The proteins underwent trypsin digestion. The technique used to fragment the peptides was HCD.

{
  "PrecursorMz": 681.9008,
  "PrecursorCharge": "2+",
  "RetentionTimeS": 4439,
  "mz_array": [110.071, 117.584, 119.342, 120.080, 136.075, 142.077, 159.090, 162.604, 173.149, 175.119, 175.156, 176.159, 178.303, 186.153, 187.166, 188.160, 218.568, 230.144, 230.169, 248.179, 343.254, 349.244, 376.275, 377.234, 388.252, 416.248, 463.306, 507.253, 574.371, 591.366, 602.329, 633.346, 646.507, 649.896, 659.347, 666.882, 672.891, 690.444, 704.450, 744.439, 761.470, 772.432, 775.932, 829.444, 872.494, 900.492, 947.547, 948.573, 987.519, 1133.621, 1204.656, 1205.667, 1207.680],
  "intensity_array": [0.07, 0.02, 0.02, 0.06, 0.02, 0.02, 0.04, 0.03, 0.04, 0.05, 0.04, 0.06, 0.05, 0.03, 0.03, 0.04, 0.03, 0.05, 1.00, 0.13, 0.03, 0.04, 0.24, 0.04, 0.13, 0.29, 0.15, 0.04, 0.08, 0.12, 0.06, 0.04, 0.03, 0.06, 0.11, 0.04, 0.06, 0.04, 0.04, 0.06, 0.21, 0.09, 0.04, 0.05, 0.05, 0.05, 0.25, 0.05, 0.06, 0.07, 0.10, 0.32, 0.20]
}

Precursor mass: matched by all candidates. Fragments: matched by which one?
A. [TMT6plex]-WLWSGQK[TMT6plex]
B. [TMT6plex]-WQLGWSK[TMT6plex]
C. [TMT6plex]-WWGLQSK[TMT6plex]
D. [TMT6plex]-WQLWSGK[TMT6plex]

The answer is C. How many b and y ions does each candidate match? 4 for A, 6 for B, 12 for C and 4 for D.

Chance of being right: 99%
Annotation: 159.090 -> immonium W | 230.169 -> tag ion | 376.275 -> y1+ | 388.252 -> a1+ | 416.248 -> b1+ | 463.306 -> y2+ | 591.366 -> y3+ | 602.329 -> b2+ | 659.347 -> b3+ | 672.891 -> parent-H2O++ | 704.450 -> y4+ | 744.439 -> y5-NH3+ | 761.470 -> y5+ | 772.432 -> b4+ | 872.494 -> a5+ | 900.492 -> b5+ | 947.547 -> y6+ | 987.519 -> b6+